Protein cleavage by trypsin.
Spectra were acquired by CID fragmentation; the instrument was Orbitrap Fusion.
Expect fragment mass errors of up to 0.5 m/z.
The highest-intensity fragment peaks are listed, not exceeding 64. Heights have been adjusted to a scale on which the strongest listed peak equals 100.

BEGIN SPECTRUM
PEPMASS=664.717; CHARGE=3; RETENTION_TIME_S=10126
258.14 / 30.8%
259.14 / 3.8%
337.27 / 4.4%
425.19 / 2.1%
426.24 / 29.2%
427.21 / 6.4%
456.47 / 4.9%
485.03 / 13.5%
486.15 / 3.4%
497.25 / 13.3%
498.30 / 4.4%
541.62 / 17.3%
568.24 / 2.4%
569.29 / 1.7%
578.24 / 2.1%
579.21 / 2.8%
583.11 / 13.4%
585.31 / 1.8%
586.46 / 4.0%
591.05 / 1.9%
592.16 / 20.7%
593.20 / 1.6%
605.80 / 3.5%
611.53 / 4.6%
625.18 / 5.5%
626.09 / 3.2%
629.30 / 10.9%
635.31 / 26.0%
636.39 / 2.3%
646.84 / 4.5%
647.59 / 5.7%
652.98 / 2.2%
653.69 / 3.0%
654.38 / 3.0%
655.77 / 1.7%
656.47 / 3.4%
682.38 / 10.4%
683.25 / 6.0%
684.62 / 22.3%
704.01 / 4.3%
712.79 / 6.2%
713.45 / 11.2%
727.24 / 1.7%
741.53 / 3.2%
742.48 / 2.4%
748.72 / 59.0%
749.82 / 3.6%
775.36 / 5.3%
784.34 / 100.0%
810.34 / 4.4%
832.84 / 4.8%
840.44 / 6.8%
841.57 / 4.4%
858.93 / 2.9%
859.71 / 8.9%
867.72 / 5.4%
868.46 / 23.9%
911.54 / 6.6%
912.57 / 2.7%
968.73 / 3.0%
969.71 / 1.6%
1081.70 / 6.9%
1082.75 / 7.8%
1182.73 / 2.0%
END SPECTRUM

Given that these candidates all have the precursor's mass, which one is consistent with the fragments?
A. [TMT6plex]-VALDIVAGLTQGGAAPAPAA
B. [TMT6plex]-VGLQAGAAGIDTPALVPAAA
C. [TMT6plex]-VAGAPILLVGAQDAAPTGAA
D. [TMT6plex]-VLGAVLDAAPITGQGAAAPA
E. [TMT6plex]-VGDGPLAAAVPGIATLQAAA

A, sequence [TMT6plex]-VALDIVAGLTQGGAAPAPAA.

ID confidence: 0.98
Assigned peaks: 258.14 (y3); 426.24 (y5); 427.21 (y5 iso1); 485.03 (b8++); 497.25 (y6); 498.30 (y6 iso1); 568.24 (y7); 583.11 (b10-H2O++); 592.16 (b10++); 682.38 (y9); 683.25 (y9 iso1); 684.62 (b12++); 704.01 (b13-H2O++); 741.53 (b5); 748.72 (b14++); 784.34 (b15++); 810.34 (y10); 868.46 (b17++); 968.73 (b8); 969.71 (b8 iso1); 1081.70 (b9); 1182.73 (b10)